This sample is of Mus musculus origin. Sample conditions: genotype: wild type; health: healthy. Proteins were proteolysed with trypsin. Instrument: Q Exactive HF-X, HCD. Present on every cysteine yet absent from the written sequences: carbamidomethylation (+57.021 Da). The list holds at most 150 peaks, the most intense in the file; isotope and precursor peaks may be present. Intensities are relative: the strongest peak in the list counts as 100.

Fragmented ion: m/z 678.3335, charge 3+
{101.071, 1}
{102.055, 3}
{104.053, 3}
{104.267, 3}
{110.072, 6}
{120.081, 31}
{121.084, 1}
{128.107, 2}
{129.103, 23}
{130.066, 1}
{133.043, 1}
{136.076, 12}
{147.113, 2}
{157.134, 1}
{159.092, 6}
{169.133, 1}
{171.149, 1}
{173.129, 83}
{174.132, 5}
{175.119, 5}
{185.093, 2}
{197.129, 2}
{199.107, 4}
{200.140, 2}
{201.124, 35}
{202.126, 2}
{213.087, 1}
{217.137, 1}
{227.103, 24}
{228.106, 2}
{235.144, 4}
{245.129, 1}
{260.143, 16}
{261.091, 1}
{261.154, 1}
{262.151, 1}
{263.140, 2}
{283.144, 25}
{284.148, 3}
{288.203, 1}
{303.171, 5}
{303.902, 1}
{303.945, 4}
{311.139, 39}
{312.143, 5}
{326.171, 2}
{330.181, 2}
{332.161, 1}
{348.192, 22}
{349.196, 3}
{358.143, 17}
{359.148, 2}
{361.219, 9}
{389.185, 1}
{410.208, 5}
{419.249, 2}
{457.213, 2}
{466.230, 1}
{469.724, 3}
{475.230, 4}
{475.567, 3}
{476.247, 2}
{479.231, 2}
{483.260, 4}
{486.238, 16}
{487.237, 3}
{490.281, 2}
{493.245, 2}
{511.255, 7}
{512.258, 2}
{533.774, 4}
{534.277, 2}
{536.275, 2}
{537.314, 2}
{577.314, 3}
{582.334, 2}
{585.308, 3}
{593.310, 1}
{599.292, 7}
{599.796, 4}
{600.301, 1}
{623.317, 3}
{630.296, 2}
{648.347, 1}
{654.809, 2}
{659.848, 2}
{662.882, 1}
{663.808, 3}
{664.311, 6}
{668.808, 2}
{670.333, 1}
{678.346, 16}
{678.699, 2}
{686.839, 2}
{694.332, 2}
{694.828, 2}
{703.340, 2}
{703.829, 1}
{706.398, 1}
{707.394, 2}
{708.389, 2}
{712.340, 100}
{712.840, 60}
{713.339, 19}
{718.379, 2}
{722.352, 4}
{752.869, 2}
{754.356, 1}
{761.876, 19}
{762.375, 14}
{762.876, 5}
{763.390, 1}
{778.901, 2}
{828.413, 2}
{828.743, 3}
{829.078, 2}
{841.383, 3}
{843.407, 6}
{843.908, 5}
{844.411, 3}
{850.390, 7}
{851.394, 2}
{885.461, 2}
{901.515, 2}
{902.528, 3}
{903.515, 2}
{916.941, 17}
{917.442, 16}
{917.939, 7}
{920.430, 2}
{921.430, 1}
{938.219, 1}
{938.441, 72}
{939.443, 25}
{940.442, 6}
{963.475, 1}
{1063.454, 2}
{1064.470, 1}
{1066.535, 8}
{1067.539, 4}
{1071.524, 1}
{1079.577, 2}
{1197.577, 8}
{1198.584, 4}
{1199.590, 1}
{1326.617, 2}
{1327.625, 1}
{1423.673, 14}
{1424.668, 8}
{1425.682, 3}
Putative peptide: SIFYVPEMKPSMFDVSR (confidence 99%)
Formula: C93H141N21O26S2
Calculated monoisotopic mass: 2031.9798 Da
Bonds covered: 15 of 16
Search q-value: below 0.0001
Organism: Mus musculus
Measured neutral mass: 2031.979 Da
Annotated peaks:
y12^2 712.340
a2 173.129
y8 938.441
y12^2 13C 712.840
int FY 311.139
b2 201.124
immonium F 120.081
int FY-CO 283.144
y8 13C 939.443
int PE 227.103
b3 348.192
y13^2 761.876
y12^2 13C2 713.339
y15^2 916.941
int PEM 358.143
int MK 260.143
y15^2 13C 917.442
int PEMK 486.238
y13^2 13C 762.375
y12 1423.673
immonium Y 136.076
y3 361.219
y10 1197.577
y9 1066.535
y12 13C 1424.668
b4 511.255
y15^2 13C2 917.939
y10^2 599.292
y8 13C2 940.442
y14^2 843.407
int FY 13C 312.143
y14^2 13C 843.908
y13^2 13C2 762.876
int FYV 410.208
y1 175.119
a2 13C 174.132
int YV-CO 235.144
int PE-CO 199.107
y9^2 533.774
y10^2 13C 599.796
a4 483.260
y9 13C 1067.539
y10 13C 1198.584
y7 841.383
y12 13C2 1425.682
immonium M 104.053
int FY-CO 13C 284.148
y14^2 13C2 844.411
y5 623.317
immonium E 102.055
y8^2 469.724
y11^2 663.808
b3 13C 349.196
y12-H2O^2 703.340
b2 13C 202.126
int PEM 13C 359.148
b4-H2O 493.245
b3-H2O 330.181
b4 13C 512.258
y4 476.247
int VPE 326.171
y11 1326.617
int PE 13C 228.106
int PS 185.093
y9^2 13C 534.277
y13-H2O^2 752.869
int YV 263.140
y11-H2O^2 654.809
int VP 197.129
y8-H2O 920.430
int VPEM 457.213
y11 13C 1327.625
int VP-CO 169.133
int EM 261.091
y8-H2O 13C 921.430
y10 13C2 1199.590
immonium F 13C 121.084
y10^2 13C2 600.301
y6 754.356
y12-NH3^2 703.829
y2 262.151
int EMK 389.185